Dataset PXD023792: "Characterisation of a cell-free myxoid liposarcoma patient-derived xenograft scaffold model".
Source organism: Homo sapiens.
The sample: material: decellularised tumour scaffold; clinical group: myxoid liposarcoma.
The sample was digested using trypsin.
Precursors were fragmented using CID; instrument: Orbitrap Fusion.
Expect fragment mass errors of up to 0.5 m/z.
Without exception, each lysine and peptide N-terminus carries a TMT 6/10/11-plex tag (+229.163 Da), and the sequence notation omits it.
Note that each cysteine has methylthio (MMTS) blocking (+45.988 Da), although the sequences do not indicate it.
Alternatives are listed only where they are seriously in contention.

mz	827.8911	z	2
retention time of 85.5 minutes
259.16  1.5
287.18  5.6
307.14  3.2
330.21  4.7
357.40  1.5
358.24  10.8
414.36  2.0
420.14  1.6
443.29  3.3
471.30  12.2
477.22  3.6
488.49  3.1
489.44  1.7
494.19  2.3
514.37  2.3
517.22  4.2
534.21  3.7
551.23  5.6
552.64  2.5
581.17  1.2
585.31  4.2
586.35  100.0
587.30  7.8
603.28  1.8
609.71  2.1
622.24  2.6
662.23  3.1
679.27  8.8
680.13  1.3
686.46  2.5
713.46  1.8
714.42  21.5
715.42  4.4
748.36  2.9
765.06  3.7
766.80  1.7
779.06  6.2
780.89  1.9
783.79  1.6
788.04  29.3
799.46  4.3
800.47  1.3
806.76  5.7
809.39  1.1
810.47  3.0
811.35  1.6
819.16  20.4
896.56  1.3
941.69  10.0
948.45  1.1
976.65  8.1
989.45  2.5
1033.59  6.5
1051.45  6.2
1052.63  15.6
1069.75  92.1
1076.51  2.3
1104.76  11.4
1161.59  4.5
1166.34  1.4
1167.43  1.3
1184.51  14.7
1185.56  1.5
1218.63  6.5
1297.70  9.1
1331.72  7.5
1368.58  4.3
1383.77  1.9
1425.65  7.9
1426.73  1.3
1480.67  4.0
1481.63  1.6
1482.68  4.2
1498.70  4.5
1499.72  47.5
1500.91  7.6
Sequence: GALDQLCGAGGLCR, 99%
Theoretical neutral mass: 1653.7662 Da
Error: +0.9 ppm
Matched intensity: 72%
Backbone bonds with an ion: 12 of 13
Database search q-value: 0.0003
Protein: Laminin subunit alpha-5 (LAMA5, O15230)
Species: Homo sapiens
Precursor neutral mass: 1653.768 Da
Residues the ladder does not order: L6-C7
Assigned peaks:
| m/z | ion |
|---|---|
| 287.18 | b1+ |
| 307.14 | y2-NH3+ |
| 330.21 | a2+ |
| 358.24 | b2+ |
| 443.29 | a3+ |
| 471.30 | b3+ |
| 477.22 | y4-NH3+ |
| 494.19 | y4+ |
| 534.21 | y5-NH3+ |
| 551.23 | y5+ |
| 586.35 | b4+ |
| 587.30 | b4+ iso1 |
| 622.24 | y6+ |
| 662.23 | y7-NH3+ |
| 679.27 | y7+ |
| 680.13 | y7+ iso1 |
| 686.46 | a5+ |
| 714.42 | b5+ |
| 715.42 | b5+ iso1 |
| 799.46 | a6+ |
| 810.47 | b6-NH3+ |
| 819.16 | parent-H2O++ |
| 941.69 | y9+ |
| 976.65 | b7+ |
| 1033.59 | b8+ |
| 1051.45 | y10-H2O+ |
| 1052.63 | y10-NH3+ |
| 1069.75 | y10+ |
| 1076.51 | a9+ |
| 1104.76 | b9+ |
| 1161.59 | b10+ |
| 1184.51 | y11+ |
| 1185.56 | y11+ iso1 |
| 1218.63 | b11+ |
| 1297.70 | y12+ |
| 1331.72 | b12+ |
| 1368.58 | y13+ |
| 1480.67 | b13+ |
| 1481.63 | b13+ iso1 |